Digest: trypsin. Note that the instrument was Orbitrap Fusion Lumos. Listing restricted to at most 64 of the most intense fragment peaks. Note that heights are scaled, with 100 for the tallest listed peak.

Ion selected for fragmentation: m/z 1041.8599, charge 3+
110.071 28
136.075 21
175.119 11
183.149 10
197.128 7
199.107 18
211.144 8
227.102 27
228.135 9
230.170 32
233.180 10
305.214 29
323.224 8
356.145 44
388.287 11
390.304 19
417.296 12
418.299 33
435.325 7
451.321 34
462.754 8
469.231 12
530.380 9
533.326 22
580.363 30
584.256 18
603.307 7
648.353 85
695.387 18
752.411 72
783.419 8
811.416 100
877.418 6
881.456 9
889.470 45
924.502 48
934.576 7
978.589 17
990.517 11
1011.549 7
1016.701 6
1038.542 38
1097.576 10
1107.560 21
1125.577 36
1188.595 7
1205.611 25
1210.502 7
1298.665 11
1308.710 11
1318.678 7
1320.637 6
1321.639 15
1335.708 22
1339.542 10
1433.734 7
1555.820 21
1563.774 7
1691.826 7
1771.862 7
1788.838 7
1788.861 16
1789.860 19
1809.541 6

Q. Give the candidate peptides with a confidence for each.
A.
#1 [+304.2071]-LDDYLNSPLPEEIDTNTHGDEK[+304.2071] - 0.99

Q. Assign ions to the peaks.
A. 451.321 -> y1+ | 580.363 -> y2+ | 695.387 -> y3+ | 752.411 -> y4+ | 889.470 -> y5+ | 990.517 -> y6+ | 1205.611 -> y8+ | 603.307 -> y8++ | 1320.637 -> y9+ | 1788.861 -> y13+ | 418.299 -> b1+ | 533.326 -> b2+ | 648.353 -> b3+ | 811.416 -> b4+ | 924.502 -> b5+ | 1038.542 -> b6+ | 1125.577 -> b7+ | 1335.708 -> b9+ | 1107.560 -> b7-H2O+ | 1318.678 -> b9-NH3+ | 390.304 -> a1+ | 783.419 -> a4+ | 1097.576 -> a7+ | 183.149 -> PL-CO internal | 199.107 -> PE-CO internal | 211.144 -> PL internal | 227.102 -> PE internal | 228.135 -> LN internal | 356.145 -> PEE internal | 469.231 -> LPEE internal | 584.256 -> PEEID internal | 110.071 -> immonium H | 136.075 -> immonium Y | 305.214 -> whole tag | 1789.860 -> y13+ isotope

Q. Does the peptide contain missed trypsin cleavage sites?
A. Count: 0.

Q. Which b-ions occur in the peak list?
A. b1, b2, b3, b4, b5, b6, b7 and b9.

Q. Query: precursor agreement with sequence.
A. theoretical_mz=1041.8586; error=+1.2 ppm.